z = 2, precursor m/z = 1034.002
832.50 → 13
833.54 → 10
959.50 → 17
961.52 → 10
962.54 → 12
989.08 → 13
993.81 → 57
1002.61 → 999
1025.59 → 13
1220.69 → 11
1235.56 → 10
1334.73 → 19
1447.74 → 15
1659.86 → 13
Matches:
1. [+229.1629]-DM[+15.9949]EINEEELTGC[+57.0215]ILR (low, 60%)
2. none of these (low, 40%)
Labelled peaks:
ion	m/z
b6-18	959.50
b8	1235.56

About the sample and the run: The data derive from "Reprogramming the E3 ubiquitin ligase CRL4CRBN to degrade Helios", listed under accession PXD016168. Species sampled: Homo sapiens. Digestion protease: trypsin. Acquisition: CID on Orbitrap Fusion Lumos. Fragment masses are of low resolution, good to about 0.5 m/z.